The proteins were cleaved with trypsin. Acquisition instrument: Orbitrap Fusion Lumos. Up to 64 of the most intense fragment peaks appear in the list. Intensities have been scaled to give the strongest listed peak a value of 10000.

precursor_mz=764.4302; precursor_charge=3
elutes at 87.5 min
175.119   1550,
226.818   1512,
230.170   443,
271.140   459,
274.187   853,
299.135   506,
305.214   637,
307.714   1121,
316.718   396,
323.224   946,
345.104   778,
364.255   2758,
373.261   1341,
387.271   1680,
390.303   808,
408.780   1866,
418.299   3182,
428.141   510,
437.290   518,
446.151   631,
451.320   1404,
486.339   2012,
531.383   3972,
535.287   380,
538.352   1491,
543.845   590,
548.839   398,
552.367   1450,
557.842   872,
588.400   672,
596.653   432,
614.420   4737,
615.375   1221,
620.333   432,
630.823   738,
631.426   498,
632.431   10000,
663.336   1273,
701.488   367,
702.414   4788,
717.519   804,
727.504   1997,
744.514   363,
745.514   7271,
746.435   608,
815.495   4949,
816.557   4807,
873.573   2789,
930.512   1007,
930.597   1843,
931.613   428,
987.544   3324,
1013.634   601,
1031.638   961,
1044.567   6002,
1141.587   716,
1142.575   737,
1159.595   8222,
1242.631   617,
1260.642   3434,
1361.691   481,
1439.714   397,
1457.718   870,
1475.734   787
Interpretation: [TMTpro]-LLTLAGGTTN[Deamidated]GGDLSEVLVR
How sure: 0.50
Alternatives: [TMTpro]-LITLAGGTTN[Deamidated]GGDLSEVIVR (prob. 0.50)
Neutral mass: 2290.269 Da
Marked peaks (top candidate): 175.119 -> y1+, 274.187 -> y2+, 305.214 -> whole tag, 345.104 -> N[Deamidated]GGD internal, 387.271 -> y3+, 390.303 -> a1+, 418.299 -> b1+, 486.339 -> y4+, 531.383 -> b2+, 614.420 -> b3-H2O+, 630.823 -> y12++, 632.431 -> b3+, 702.414 -> y6+, 717.519 -> a4+, 727.504 -> b4-H2O+, 745.514 -> b4+, 815.495 -> y7+, 816.557 -> b5+, 873.573 -> b6+, 930.597 -> b7+, 987.544 -> y9+, 1013.634 -> b8-H2O+, 1031.638 -> b8+, 1044.567 -> y10+, 1141.587 -> y11-H2O+, 1142.575 -> y11-NH3+, 1159.595 -> y11+, 1242.631 -> y12-H2O+, 1260.642 -> y12+, 1361.691 -> y13+, 1457.718 -> y15-H2O+, 1475.734 -> y15+